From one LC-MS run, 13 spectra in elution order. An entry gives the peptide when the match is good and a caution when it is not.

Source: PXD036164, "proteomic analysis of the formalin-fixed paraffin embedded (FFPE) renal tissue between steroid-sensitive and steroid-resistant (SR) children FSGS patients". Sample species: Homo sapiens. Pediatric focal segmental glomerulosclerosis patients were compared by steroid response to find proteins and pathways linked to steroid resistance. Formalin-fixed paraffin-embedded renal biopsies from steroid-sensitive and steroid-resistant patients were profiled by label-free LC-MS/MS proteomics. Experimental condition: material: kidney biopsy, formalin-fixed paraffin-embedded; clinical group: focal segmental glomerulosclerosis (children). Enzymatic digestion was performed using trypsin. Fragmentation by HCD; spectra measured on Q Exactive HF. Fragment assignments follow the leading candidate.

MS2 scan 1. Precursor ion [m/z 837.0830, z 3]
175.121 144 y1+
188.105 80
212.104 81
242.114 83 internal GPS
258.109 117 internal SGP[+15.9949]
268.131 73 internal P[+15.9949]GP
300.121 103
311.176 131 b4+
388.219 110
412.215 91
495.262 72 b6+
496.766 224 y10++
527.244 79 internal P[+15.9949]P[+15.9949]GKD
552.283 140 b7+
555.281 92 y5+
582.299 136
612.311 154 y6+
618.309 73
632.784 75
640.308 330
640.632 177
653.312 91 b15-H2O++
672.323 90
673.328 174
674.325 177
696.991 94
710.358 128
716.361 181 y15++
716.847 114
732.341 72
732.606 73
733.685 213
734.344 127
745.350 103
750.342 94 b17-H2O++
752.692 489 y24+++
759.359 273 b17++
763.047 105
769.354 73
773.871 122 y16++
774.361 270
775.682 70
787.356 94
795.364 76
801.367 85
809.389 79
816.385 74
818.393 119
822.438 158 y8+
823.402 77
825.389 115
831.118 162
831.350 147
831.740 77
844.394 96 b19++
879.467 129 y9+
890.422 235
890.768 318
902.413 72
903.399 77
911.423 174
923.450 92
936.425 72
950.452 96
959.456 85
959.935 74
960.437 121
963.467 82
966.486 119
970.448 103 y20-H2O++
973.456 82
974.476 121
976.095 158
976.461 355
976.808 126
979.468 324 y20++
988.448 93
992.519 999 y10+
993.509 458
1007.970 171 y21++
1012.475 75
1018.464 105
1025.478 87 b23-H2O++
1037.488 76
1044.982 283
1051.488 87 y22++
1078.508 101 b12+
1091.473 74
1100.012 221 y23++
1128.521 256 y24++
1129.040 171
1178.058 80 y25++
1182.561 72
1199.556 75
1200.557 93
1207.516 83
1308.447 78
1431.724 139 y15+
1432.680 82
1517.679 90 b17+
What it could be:
#1 GPVGPSGP[+15.9949]P[+15.9949]GKDGTSGHP[+15.9949]GPIGP[+15.9949]P[+15.9949]GPR [0.35]
#2 GPVGPSGP[+15.9949]P[+15.9949]GKDGTSGHP[+15.9949]GPIGPP[+15.9949]GP[+15.9949]R [0.35]
#3 something else [0.30]
The fragments leave the site open.
Neutral mass: 2508.227 Da

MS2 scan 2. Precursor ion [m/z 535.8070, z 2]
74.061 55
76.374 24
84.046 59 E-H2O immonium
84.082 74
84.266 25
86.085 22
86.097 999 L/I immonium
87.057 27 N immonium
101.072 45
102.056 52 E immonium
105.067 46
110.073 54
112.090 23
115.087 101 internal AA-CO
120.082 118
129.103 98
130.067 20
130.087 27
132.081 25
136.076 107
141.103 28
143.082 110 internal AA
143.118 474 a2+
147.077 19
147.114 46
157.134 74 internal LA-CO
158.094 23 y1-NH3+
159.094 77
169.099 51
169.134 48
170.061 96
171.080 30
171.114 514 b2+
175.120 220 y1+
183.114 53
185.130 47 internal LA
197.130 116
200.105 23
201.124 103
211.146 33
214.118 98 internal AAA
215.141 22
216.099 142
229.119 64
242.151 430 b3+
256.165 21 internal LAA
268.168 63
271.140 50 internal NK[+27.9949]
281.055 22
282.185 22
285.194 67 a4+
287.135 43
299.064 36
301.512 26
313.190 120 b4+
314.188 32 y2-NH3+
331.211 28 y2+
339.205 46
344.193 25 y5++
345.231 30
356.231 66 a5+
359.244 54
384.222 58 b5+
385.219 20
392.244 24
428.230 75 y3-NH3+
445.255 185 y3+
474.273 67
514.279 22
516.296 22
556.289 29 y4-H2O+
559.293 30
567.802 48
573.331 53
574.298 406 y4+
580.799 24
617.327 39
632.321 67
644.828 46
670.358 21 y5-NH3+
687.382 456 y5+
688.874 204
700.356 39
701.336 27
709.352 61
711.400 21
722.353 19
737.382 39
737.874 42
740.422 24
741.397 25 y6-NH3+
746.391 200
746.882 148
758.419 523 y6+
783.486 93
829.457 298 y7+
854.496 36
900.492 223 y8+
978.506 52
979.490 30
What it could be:
#1 GLAAALENK[+27.9949]R [0.90]
Mods: formylation on K9
Formula: C45H79N15O15
Matched intensity: 63%
Backbone bonds with an ion: 8 of 9
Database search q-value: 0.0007
Protein: Glutathione hydrolase 1 proenzyme (GGT1, P19440)
Protein's organism: Homo sapiens
Neutral mass: 1069.599 Da

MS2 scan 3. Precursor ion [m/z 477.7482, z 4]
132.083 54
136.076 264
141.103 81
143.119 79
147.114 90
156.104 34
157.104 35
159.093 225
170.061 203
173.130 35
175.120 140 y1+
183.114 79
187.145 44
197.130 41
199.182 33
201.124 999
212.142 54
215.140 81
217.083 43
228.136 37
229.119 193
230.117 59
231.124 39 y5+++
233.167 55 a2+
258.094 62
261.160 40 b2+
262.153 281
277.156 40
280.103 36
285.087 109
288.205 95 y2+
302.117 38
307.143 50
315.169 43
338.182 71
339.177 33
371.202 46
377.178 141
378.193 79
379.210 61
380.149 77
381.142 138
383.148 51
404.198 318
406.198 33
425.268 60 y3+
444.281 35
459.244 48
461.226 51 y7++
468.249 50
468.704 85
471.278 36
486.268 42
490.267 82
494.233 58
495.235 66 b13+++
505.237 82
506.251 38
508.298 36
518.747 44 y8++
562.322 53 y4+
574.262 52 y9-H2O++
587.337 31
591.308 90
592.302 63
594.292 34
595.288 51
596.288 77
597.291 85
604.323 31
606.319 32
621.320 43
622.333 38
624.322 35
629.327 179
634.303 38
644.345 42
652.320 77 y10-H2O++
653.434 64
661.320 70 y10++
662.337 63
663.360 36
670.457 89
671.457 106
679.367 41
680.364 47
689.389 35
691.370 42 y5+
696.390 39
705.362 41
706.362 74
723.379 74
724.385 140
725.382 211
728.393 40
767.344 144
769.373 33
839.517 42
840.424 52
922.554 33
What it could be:
#1 LFVGGIK[+27.9949]EDTEEHHLR [0.25]
#2 IFVGGIK[+27.9949]EDTEEHHLR [0.10]
#3 something else [0.65]
Leucine and isoleucine cannot be told apart here.
Neutral mass: 1906.964 Da

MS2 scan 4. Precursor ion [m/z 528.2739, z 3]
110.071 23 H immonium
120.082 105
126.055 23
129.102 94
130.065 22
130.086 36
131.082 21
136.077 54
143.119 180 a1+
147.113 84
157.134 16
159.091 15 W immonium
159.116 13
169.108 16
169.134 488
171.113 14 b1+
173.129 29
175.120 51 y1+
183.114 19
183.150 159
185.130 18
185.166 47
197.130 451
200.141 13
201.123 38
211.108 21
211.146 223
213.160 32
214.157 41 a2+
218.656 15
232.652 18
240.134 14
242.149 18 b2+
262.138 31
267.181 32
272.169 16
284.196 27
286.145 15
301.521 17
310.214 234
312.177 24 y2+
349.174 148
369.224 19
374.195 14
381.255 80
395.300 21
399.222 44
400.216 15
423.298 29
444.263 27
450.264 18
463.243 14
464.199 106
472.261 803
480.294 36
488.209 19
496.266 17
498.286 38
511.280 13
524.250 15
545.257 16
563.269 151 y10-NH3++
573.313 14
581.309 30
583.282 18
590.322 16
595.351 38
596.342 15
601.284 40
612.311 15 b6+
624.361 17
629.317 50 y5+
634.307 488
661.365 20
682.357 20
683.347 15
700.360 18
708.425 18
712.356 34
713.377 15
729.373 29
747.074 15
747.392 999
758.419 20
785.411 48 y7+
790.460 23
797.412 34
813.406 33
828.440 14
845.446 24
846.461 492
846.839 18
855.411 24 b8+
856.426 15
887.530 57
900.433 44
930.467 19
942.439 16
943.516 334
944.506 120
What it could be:
#1 [+57.0215]-LAQANGWGVMVSHR [0.40]
#2 something else [0.60]
Neutral mass: 1581.800 Da

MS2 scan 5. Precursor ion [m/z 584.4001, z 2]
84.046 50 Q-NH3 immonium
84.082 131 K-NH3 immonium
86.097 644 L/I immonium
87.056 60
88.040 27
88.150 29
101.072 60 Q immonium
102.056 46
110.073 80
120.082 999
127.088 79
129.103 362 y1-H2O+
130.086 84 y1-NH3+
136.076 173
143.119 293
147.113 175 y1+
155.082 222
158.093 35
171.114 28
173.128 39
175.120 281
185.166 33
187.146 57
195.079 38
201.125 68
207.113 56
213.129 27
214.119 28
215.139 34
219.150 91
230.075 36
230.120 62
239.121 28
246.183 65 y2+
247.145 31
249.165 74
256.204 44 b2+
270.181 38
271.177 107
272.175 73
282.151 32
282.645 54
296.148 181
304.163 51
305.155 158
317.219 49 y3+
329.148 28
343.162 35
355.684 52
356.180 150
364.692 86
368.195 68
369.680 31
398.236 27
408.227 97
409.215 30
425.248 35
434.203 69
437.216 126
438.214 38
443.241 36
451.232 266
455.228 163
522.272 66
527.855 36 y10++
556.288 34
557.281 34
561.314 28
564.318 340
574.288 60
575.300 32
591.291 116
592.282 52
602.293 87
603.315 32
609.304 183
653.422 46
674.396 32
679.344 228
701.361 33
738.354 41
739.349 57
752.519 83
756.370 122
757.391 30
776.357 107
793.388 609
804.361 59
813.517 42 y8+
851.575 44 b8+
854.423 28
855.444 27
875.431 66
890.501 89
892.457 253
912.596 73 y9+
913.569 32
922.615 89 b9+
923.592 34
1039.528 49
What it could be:
#1 LK[+14.0157]VGLQVVAVK [0.40]
#2 something else [0.60]
Neutral mass: 1166.786 Da

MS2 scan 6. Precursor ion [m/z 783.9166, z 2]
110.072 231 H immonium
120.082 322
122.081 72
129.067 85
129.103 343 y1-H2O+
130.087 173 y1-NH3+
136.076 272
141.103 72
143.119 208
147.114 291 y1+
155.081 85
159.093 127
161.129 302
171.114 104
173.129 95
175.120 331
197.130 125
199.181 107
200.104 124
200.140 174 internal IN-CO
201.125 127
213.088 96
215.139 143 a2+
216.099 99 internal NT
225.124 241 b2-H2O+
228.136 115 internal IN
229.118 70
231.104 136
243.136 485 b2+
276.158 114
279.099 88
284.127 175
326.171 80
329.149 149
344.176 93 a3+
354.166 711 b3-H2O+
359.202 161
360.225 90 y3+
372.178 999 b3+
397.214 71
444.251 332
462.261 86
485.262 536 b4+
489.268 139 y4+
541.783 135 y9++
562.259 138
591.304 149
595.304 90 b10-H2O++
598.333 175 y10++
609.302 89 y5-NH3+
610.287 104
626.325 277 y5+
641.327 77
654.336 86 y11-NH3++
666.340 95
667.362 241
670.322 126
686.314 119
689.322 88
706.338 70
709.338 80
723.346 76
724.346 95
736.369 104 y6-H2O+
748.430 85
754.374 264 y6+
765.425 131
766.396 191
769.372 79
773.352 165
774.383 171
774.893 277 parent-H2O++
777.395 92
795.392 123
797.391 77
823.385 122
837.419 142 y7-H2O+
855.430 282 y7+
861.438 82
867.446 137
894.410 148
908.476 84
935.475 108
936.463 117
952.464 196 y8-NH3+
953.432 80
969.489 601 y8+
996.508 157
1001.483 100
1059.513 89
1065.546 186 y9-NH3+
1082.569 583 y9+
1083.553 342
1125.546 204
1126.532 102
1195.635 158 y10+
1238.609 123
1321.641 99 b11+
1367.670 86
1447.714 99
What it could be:
#1 [+27.9949]-LTEIINTQHENVK [0.90]
Mods: formylation on the N-terminus
Formula: C67H111N19O24
Matched intensity: 49%
Backbone bonds with an ion: 11 of 12
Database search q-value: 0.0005
Protein: Glycerol-3-phosphate dehydrogenase [NAD(+)], cytoplasmic (GPD1, P21695)
Protein's organism: Homo sapiens
Neutral mass: 1565.819 Da

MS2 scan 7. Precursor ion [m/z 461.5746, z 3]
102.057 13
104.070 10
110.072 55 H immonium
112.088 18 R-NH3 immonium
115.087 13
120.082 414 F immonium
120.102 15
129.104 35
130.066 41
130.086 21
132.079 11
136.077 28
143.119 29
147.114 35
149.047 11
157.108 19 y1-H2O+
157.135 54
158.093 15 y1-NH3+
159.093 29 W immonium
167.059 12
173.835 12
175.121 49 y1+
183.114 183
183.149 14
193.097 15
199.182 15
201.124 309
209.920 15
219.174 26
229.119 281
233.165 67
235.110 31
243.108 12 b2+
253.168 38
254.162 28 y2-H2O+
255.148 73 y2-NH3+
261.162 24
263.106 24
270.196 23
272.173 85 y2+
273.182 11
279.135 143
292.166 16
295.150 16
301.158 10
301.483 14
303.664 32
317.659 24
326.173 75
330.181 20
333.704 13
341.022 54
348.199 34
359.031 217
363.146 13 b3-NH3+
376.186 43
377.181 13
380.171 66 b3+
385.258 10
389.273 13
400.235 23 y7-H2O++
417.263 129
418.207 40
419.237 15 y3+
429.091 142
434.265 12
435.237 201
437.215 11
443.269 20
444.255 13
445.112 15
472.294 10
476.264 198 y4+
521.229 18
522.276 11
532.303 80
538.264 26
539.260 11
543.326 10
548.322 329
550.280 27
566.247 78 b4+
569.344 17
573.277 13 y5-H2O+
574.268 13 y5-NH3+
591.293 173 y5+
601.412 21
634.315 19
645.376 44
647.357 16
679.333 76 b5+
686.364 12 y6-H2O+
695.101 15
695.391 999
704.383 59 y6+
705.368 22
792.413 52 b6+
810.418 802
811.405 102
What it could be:
#1 [+57.0215]-GQHWLLDGFPR [0.60]
#2 GQH[+57.0215]WLLDGFPR [0.10]
#3 something else [0.30]
The fragments leave the site open.
Neutral mass: 1381.702 Da

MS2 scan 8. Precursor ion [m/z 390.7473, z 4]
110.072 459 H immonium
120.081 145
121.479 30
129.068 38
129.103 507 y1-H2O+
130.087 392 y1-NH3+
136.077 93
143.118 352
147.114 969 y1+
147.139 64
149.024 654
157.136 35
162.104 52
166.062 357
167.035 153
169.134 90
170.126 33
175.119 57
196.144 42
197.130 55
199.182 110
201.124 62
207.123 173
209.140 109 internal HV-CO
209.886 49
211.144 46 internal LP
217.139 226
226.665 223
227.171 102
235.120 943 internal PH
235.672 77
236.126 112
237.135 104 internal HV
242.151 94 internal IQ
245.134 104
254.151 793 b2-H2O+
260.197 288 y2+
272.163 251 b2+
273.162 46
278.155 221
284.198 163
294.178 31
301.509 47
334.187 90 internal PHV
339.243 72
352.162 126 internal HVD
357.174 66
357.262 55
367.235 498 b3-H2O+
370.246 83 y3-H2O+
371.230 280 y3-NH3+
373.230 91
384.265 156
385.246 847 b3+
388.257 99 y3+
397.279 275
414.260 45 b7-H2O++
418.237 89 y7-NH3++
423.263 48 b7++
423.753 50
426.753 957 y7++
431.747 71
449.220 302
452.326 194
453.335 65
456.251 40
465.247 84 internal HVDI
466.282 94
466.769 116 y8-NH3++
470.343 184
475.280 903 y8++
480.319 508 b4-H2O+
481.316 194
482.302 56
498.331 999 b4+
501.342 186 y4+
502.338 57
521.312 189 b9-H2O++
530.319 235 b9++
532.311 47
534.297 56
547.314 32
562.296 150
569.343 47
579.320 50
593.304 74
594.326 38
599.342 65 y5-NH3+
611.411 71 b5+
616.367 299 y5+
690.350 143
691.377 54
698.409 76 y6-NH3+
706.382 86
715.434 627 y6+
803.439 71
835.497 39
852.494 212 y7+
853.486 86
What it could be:
#1 EK[+14.0157]LILPHVDIQLK [0.65]
#2 E[+14.0157]KLILPHVDIQLK [0.25]
The fragments leave the site open.
Protein: Isocitrate dehydrogenase [NADP], mitochondrial (IDH2, P48735)
Protein's organism: Homo sapiens
Neutral mass: 1558.960 Da

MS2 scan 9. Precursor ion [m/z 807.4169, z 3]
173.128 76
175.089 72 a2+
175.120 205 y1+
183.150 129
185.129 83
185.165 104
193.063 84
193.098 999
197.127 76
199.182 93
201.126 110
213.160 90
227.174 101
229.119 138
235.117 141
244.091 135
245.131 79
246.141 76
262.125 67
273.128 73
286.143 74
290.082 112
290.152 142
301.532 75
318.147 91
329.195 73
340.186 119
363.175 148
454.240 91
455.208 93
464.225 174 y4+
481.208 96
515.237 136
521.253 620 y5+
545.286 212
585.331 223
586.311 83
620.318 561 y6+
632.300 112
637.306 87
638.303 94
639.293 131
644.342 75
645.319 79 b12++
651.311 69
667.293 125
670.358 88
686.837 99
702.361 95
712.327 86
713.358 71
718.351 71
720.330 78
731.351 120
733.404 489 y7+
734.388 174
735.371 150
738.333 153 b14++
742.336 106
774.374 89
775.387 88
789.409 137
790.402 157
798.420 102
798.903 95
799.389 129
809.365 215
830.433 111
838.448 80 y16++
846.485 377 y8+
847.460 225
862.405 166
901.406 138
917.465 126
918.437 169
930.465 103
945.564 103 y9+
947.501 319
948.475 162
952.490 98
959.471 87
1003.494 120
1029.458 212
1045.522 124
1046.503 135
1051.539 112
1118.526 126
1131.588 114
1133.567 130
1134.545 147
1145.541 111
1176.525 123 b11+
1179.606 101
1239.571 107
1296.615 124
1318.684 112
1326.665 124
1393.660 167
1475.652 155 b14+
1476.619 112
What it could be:
#1 AMQDAEVSK[+14.0157]SDIGEVILVGGMTR [0.25]
#2 AMQDAEVSKSD[+14.0157]IGEVILVGGMTR [0.10]
#3 something else [0.65]
The fragments leave the site open.
Neutral mass: 2419.229 Da

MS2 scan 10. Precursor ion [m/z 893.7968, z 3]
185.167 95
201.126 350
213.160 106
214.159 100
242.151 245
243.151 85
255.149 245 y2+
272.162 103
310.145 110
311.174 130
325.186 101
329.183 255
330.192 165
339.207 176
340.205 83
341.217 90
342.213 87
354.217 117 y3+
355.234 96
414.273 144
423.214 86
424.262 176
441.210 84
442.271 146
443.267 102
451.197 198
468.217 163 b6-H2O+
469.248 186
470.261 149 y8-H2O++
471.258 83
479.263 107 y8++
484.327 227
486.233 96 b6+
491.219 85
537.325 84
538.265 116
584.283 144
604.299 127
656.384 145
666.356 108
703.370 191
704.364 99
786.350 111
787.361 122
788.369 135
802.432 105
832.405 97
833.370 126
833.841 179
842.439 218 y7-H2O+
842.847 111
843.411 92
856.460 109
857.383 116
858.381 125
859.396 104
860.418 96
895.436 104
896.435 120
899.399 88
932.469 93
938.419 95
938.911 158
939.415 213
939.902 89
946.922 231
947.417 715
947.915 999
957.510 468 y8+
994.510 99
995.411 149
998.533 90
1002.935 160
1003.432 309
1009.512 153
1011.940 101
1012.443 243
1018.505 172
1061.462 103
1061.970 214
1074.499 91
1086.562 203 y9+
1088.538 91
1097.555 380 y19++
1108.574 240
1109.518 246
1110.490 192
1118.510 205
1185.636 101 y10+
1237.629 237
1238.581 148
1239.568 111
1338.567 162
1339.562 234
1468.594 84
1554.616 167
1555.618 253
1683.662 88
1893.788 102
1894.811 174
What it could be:
#1 GVGGSQPPDIDKTELVEPTEYLVVH [0.85]
#2 something else [0.15]
Mods: none
Formula: C119H187N29O41
Matched intensity: 14%
Backbone bonds with an ion: 6 of 24
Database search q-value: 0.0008
Protein: Aminopeptidase N (ANPEP, P15144)
Protein's organism: Homo sapiens
Neutral mass: 2678.369 Da

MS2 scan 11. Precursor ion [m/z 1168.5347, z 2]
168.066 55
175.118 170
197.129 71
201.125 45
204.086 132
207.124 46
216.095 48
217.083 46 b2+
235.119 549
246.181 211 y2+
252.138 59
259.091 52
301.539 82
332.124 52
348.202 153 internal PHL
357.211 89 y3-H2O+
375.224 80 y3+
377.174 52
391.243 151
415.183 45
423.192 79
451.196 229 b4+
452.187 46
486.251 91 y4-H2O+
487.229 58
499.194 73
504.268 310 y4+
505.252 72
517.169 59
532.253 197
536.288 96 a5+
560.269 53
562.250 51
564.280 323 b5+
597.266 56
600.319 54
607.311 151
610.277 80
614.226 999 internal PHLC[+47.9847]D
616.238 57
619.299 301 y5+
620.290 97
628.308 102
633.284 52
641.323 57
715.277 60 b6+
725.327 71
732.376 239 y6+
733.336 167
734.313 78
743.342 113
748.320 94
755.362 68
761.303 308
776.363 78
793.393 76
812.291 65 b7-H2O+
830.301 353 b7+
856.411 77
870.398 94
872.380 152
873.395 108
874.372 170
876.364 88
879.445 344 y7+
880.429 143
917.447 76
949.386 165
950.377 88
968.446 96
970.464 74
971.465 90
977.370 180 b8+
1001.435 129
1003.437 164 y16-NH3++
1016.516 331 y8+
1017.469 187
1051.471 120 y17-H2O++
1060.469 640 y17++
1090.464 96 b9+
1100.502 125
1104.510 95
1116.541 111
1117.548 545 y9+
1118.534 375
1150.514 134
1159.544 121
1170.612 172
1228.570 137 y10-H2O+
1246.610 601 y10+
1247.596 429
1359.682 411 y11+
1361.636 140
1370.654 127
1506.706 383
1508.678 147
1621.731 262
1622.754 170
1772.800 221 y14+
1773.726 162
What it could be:
#1 TDPHLC[+47.9847]DFLETHFLDEEVK [0.90]
Mods: trioxidation on C6
Formula: C102H150N24O37S
Matched intensity: 46%
Backbone bonds with an ion: 15 of 18
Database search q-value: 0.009
Protein: Ferritin light chain (FTL, P02792)
Protein's organism: Homo sapiens
Neutral mass: 2335.055 Da

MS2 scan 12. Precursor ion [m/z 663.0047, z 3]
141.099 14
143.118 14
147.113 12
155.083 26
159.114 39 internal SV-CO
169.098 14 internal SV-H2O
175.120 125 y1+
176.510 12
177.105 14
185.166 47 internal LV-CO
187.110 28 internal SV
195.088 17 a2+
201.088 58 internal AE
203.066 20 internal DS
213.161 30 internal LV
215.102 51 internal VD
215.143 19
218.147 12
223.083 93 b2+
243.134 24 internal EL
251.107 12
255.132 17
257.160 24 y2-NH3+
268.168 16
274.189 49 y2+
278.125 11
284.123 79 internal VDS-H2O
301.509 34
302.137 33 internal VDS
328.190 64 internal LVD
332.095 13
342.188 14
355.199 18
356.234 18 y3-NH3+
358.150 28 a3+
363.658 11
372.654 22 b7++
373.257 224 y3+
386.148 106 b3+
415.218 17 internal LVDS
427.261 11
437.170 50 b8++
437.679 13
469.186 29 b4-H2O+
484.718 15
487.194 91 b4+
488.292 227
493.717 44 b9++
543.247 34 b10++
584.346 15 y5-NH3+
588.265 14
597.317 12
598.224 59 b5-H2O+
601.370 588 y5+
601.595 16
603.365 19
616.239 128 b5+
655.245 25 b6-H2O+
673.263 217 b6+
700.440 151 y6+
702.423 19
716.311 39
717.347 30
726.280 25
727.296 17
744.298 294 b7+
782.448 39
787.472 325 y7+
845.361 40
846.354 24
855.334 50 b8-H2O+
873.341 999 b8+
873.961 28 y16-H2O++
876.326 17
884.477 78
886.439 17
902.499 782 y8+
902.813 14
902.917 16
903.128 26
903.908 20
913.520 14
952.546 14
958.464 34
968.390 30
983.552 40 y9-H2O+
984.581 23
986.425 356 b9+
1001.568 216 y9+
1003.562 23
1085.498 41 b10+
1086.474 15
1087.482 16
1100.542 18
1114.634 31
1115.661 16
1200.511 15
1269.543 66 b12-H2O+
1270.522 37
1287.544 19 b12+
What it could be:
#1 [+27.9949]-GHYTEGAELVDSVLDVVR [0.85]
#2 something else [0.15]
Mods: formylation on the N-terminus
Formula: C86H135N23O31
Matched intensity: 82%
Backbone bonds with an ion: 15 of 17
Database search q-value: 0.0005
Neutral mass: 1985.992 Da

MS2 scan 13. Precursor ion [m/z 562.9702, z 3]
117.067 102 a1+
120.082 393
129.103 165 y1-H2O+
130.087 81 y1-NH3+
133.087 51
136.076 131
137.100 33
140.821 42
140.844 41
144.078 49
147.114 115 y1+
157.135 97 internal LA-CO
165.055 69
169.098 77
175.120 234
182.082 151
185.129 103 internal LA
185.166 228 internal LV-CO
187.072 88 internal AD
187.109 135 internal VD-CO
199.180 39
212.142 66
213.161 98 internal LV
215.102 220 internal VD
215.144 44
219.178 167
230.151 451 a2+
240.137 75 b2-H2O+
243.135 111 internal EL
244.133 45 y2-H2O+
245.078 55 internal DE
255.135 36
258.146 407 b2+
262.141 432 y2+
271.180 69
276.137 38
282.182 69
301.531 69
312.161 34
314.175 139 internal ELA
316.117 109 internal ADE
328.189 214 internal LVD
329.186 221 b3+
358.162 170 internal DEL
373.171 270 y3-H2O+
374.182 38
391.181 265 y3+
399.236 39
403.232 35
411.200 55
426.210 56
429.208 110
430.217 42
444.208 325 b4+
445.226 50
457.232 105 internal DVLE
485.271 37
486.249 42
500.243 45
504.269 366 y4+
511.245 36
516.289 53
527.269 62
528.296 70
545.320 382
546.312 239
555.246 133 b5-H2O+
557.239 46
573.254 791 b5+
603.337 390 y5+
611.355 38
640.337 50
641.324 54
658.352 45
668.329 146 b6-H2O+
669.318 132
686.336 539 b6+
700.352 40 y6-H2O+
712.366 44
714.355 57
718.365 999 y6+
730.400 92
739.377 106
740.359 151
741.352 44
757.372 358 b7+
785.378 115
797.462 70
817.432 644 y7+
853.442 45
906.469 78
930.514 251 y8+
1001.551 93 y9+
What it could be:
#1 [+57.0215]-SLADELALVDVLEDK [0.75]
#2 something else [0.25]
Neutral mass: 1685.889 Da